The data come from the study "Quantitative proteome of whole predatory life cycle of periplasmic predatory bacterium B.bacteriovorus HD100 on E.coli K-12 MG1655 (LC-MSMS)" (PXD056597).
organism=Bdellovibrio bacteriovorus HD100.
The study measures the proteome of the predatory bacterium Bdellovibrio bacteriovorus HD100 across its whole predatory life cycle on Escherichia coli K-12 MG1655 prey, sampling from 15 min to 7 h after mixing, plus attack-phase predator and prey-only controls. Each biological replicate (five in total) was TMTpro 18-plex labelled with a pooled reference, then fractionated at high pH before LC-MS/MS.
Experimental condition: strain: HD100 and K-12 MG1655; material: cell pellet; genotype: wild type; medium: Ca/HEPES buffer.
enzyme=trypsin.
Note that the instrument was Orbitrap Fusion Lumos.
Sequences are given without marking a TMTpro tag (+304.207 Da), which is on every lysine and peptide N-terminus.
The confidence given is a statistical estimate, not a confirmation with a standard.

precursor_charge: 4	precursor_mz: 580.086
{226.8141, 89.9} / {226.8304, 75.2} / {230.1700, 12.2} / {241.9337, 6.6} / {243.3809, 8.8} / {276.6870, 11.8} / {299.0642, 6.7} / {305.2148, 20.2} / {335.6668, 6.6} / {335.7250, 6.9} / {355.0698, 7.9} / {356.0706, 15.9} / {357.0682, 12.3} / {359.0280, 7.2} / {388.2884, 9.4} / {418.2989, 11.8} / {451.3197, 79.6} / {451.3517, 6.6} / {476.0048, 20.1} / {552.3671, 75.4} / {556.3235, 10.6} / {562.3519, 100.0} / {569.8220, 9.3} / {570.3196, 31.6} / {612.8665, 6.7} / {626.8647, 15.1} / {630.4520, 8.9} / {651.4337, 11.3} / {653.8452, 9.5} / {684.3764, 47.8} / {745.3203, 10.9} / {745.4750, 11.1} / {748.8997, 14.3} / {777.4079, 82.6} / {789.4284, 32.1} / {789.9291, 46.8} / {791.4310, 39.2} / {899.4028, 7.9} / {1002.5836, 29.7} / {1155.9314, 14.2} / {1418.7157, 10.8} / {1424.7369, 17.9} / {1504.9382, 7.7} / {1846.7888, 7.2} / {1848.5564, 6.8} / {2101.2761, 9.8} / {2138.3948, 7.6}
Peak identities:
- y2^2, 276.6870
- intact tag, 305.2148
- b1, 418.2989
- y1, 451.3197
- y2, 552.3671
- b7^2, 570.3196
- b8^2, 626.8647
- b3, 630.4520
- y3, 651.4337
- b9^2, 684.3764
- b4, 745.4750
- b10^2, 748.8997
- b11^2, 777.4079
- b6, 1002.5836
Ranked matches:
- ILVDQEHLDEGIVTK: 0.99
Modifications: only the fixed ones
Elemental formula: C91[13C]14H175N21[15N]4O32
Explained intensity: 41%
Species: Bdellovibrio bacteriovorus
Neutral mass: 2316.315 Da
Order not shown by the fragments: L2-V3, Q5-E6